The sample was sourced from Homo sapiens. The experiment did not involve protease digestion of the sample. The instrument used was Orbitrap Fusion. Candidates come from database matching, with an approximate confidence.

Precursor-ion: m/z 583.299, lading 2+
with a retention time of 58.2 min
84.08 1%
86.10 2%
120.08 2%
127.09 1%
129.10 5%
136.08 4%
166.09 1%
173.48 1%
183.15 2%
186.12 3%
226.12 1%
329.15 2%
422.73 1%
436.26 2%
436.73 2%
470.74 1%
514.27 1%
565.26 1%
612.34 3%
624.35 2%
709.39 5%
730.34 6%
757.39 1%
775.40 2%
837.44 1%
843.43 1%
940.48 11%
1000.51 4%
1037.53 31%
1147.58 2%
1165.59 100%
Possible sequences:
1) AGPPISEGKYF	99%
Chemical formula: C55H80N12O16; Calculated monoisotopic mass: 1164.5815 Da; Protein match: Corneodesmosin (CDSN, Q15517); Location: 341-351; Organism: Homo sapiens; Neutral mass: 1164.583 Da
Fragment matches:
- 1165.59: precursor+
- 1037.53: y9+
- 940.48: y8+
- 730.34: y6+
- 136.08: imm(Y)
- 1000.51: b10+
- 612.34: internal PISEGK
- 329.15: y2+
- 436.26: b5+
- 86.10: imm(L/I)
- 120.08: imm(F)
- 84.08: imm(K-NH3)
- 166.09: y1+
- 843.43: y7+
- 470.74: y8++
- 226.12: b3+
- 514.27: y4+
- 837.44: b9+